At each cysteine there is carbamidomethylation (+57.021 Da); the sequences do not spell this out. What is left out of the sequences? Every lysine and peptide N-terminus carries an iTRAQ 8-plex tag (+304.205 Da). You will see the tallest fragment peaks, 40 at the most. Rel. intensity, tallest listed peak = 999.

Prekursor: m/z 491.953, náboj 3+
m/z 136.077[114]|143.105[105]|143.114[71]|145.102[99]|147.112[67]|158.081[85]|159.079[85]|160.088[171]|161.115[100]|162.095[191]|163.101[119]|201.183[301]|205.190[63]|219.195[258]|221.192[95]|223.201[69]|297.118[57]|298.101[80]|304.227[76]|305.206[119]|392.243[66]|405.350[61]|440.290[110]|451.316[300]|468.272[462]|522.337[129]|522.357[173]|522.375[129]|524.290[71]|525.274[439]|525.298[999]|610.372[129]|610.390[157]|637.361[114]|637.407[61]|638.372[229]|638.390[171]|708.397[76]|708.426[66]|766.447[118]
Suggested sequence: YGIQADAK
Match confidence: 99%
Mods: only the fixed ones
Intensity explained: 40%
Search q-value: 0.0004
Organism: Felis catus
Observed mass: 1472.837 Da
Residues whose order the peaks leave open: A5-D6
Ion assignments:
m/z 136.077[114] Imm-Y|143.105[105] unassigned|143.114[71] unassigned|145.102[99] unassigned|147.112[67] unassigned|158.081[85] unassigned|159.079[85] unassigned|160.088[171] unassigned|161.115[100] unassigned|162.095[191] unassigned|163.101[119] unassigned|201.183[301] unassigned|205.190[63] unassigned|219.195[258] unassigned|221.192[95] unassigned|223.201[69] unassigned|297.118[57] unassigned|298.101[80] unassigned|304.227[76] unassigned|305.206[119] unassigned|392.243[66] unassigned|405.350[61] unassigned|440.290[110] unassigned|451.316[300] y1|468.272[462] b1|522.337[129] unassigned|522.357[173] y2|522.375[129] unassigned|524.290[71] unassigned|525.274[439] unassigned|525.298[999] b2|610.372[129] unassigned|610.390[157] a3|637.361[114] unassigned|637.407[61] unassigned|638.372[229] unassigned|638.390[171] b3|708.397[76] unassigned|708.426[66] y4|766.447[118] b4

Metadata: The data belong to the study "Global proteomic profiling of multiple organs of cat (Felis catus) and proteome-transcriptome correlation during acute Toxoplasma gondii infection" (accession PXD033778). The sample derives from Felis catus. Conditions of this sample: time: 7 days post-infection. enzyme=trypsin. Data acquired on TripleTOF 5600.